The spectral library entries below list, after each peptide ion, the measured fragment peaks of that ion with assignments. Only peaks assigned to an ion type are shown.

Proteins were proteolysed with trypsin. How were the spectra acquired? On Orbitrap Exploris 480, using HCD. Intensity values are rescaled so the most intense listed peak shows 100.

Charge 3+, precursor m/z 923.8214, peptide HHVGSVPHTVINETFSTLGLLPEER
110.0718|79 "imm(H)"
171.1146|19 "LG internal"
201.1252|47 "TV internal"
275.1275|88 "b2"
356.1876|29 "b3-H2O"
359.1958|51 "STLG internal"
467.7368|31 "b9-H2O 2+"
476.7452|62 "b9 2+"
517.2725|47 "b10-H2O 2+"
526.2840|37 "b10 2+"
530.2614|96 "y4"
599.3101|33 "b6-H2O"
617.3135|35 "b6"
639.8494|28 "b12 2+"
643.3500|41 "y5"
704.3631|46 "b13 2+"
746.3859|40 "y13 2+"
756.4204|31 "y6"
813.4517|100 "y7"
926.5392|41 "y8"
1027.5801|26 "y9"
1028.5604|28 "y18 2+"
1114.6104|55 "y10"
1261.7010|36 "y11"
Chance of being right: 99%